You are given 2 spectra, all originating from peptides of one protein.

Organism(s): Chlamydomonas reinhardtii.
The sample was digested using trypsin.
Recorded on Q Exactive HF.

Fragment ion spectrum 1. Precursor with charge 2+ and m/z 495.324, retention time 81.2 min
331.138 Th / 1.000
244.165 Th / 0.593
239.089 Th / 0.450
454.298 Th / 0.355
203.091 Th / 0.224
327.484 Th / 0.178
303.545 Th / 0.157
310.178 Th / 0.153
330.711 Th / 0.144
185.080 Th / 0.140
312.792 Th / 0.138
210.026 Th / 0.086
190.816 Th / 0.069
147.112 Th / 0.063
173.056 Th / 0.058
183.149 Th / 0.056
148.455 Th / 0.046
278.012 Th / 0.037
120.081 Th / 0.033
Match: (pyro)-QVVLIPIPK 99%
Matched peaks: [(244.165, "y2"), (454.298, "y4"), (310.178, "b3"), (147.112, "y1")]

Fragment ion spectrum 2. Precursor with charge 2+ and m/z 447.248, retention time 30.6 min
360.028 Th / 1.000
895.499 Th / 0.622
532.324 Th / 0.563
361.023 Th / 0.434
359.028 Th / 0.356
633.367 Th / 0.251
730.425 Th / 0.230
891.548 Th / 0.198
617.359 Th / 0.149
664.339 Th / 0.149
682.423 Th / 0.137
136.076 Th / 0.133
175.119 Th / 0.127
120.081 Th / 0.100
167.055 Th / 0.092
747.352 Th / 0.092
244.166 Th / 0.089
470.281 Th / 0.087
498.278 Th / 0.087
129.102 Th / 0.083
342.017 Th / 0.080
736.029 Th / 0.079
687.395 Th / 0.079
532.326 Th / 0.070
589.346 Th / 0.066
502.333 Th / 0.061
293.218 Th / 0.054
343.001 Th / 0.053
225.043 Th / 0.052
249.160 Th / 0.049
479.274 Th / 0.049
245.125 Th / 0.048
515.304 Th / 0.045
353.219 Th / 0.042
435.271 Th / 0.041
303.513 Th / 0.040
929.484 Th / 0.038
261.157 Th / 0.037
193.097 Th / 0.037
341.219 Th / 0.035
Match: YPTPFIR 99%
Matched peaks: [(532.324, "y4"), (633.367, "y5"), (730.425, "y6"), (136.076, "immonium Y"), (175.119, "y1"), (120.081, "immonium F"), (435.271, "y3")]

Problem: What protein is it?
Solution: proline--tRNA ligase (CHLRE_10g429100v5, A0A2K3D9Q8).

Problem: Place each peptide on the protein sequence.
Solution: YPTPFIR (202-208), QVVLIPIPK (346-354).

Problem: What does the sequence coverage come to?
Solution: Of the 546 residues in the protein, the peptides cover 16, or 3%.